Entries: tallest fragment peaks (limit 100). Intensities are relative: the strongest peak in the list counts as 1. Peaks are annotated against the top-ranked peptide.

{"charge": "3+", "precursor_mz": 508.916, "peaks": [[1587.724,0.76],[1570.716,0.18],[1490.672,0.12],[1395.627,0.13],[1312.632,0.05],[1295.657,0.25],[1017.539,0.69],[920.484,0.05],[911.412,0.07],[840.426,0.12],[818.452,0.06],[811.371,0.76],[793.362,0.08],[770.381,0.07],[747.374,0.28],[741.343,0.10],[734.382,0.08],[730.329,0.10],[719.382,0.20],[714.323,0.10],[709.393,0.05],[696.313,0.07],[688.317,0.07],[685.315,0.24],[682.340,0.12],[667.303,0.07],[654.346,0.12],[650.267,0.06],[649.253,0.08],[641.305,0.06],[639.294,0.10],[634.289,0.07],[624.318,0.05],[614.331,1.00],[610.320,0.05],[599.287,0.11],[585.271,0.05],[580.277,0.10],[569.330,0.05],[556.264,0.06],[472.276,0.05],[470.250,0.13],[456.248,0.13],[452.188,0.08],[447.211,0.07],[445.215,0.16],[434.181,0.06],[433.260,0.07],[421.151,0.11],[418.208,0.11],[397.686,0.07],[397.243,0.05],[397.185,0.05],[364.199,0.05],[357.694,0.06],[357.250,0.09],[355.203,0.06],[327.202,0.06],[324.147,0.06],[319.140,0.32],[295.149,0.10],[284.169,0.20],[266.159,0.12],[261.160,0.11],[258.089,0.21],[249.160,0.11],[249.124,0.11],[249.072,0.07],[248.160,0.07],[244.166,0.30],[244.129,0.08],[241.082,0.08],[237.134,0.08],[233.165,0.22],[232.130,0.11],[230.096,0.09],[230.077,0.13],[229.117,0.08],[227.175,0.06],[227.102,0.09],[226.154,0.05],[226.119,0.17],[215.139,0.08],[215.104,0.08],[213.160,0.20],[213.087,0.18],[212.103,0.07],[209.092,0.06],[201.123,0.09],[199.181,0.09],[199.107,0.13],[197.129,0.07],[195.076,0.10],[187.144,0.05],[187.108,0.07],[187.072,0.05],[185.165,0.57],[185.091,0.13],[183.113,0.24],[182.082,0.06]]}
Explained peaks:
  182.08 y1 +Y
  319.14 y2 +H
  418.21 y3 +V
  614.33 y5 +PV
  840.43 y7 +PE
  1295.66 y11
  230.08 b3 +GGD
  556.26 b6 +PTK
  685.32 b7 +E
  911.41 b9 +PE
  667.30 b7-H2O
Likeliest peptide: GGDPTKEPEPVVHY 0.99
Chemical formula: C68H101N17O23; Calculated monoisotopic mass: 1523.7256 Da; Intensity explained: 18%; Bonds covered: 7 of 13; Organism: Mus musculus; Precursor neutral mass: 1523.726 Da; Residues whose order the peaks leave open: G1-D3, P4-K6, P8-E9, P10-V11

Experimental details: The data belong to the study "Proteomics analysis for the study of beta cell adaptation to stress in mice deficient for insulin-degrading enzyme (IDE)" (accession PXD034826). Sample source (organism): Mus musculus. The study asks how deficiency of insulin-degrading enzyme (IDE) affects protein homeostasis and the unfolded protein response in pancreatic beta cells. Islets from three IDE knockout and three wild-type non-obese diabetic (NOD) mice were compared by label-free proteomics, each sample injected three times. Recorded for this sample: strain: NOD; material: pancreatic islets. Enzyme used for proteolysis: trypsin. Mass spectrometer used: timsTOF. These are deconvoluted peaks, so an ion of higher charge, the precursor included, can appear at its 1+ m/z.